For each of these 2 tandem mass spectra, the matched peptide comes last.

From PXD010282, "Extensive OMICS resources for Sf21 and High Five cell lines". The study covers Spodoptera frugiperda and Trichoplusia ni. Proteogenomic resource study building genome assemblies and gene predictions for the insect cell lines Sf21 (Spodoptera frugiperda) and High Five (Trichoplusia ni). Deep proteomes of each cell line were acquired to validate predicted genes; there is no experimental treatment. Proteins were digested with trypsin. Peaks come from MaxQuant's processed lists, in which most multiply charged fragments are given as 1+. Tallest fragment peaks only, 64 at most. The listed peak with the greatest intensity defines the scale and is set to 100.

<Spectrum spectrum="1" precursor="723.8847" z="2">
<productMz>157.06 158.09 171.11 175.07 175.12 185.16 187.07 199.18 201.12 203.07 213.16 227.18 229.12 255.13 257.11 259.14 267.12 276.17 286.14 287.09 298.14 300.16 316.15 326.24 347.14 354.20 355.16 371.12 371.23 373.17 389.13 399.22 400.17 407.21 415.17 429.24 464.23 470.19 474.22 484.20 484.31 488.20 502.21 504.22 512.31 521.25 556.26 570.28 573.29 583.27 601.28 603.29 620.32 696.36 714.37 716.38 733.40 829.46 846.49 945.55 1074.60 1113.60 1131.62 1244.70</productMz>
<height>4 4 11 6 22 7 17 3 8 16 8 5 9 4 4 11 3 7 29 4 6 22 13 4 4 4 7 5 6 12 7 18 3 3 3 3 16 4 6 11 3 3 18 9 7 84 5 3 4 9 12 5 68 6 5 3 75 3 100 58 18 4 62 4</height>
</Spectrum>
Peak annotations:
| m/z | ion |
|---|---|
| 846.49 | y(8) |
| 521.25 | y(5) |
| 733.40 | y(7) |
| 620.32 | y(6) |
| 1131.62 | y(11) |
| 945.55 | y(9) |
| 286.14 | int. DIG |
| 300.16 | int. IGE |
| 175.12 | y(1) |
| 1074.60 | y(10) |
| 502.21 | b(5) |
| 399.22 | int. IGEV |
| 187.07 | int. GE |
| 203.07 | b(2) |
| 464.23 | y(4) |
| 316.15 | b(3) |
| 601.28 | b(6) |
| 373.17 | b(4) |
| 484.20 | b(5)-H2O |
| 259.14 | y(2)-NH3 |
| 171.11 | int. IG |
| 229.12 | int. DI |
| 504.22 | y(5)-NH3 |
| 583.27 | b(6)-H2O |
| 213.16 | int. VL |
| 201.12 | int. DI-CO |
| 355.16 | b(4)-H2O |
| 185.16 | int. VL-CO |
| 276.17 | y(2) |
| 474.22 | a(5) |
| 298.14 | b(3)-H2O |
| 696.36 | b(7)-H2O |
| 175.07 | a(2) |
| 603.29 | y(6)-NH3 |
| 714.37 | b(7) |
| 227.18 | int. LL |
| 573.29 | a(6) |
| 326.24 | int. VLL |
| 158.09 | y(1)-NH3 |
| 1244.70 | y(12) |
| 1113.60 | y(11)-H2O |
| 347.14 | int. GGMT |
| 716.38 | y(7)-NH3 |
| 407.21 | y(3) |
| 199.18 | int. LL-CO |
| 829.46 | y(8)-NH3 |
Peptide: SDIGEVLLVGGMTR (99%)

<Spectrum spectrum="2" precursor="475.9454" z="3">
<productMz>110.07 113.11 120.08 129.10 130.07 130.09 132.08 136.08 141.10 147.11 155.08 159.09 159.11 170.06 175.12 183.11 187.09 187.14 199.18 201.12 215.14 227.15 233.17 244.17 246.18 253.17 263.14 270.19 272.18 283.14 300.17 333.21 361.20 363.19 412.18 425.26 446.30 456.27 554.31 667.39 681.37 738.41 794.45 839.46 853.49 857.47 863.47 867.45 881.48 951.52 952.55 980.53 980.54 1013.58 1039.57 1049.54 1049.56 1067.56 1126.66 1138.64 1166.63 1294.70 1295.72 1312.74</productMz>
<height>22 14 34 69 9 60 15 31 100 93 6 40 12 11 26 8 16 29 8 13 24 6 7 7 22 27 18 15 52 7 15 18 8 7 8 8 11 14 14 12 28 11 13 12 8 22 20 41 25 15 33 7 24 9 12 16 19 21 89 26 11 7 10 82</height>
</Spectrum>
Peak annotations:
| m/z | ion |
|---|---|
| 147.11 | y(1) |
| 1126.66 | y(10) |
| 1312.74 | y(11) |
| 129.10 | y(1)-H2O |
| 130.09 | y(1)-NH3 |
| 272.18 | a(2) |
| 159.09 | imm(W) |
| 215.14 | y(4)-NH3²⁺ |
| 857.47 | y(8) |
| 246.18 | y(2) |
| 333.21 | y(3) |
| 300.17 | b(2) |
| 456.27 | int. WLR |
| 839.46 | y(8)-H2O |
| 446.30 | y(4) |
| 1295.72 | y(11)-NH3 |
| 1013.58 | y(9) |
| 412.18 | int. PGQE |
| 980.53 | b(8) |
| 283.14 | int. PGQ |
Peptide: IWLRPGQELSVK (99%)